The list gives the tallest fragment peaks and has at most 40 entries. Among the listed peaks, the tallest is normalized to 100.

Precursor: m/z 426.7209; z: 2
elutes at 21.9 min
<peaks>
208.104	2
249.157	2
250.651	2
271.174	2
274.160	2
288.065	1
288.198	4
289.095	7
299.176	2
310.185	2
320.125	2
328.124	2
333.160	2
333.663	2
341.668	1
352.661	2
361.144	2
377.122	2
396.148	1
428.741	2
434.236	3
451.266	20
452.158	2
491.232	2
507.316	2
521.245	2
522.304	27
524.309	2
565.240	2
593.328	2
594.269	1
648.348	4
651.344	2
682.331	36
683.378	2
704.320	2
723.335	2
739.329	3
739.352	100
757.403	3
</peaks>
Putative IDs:
1. IGC[+57.0215]AYIR: very high
Formula: C37H61N11O10S; Monoisotopic mass: 851.4324 Da; Share of listed intensity explained: 79%; Backbone bonds with an ion: 5 of 6; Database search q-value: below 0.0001; Measured neutral mass: 851.427 Da; Termini: one end was not made by the enzyme; Residues whose order the peaks leave open: I6-R7
Assignments: y2-17 = 271.174; y2 = 288.198; GC[+57.0215]A internal = 289.095; y5-17^2 = 333.160; y5^2 = 341.668; y3-17 = 434.236; y3 = 451.266; GC[+57.0215]AY internal = 452.158; y4 = 522.304; b5 = 565.240; y5 = 682.331; y6 = 739.352

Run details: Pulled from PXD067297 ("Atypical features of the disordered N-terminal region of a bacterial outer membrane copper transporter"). Sample species: Caulobacter vibrioides NA1000. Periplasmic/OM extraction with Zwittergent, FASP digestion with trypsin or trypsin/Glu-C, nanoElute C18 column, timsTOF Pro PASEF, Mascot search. Experimental condition: strain: NA1000; medium: PYE. Proteins were digested with trypsin. These spectra were measured on timsTOF Pro.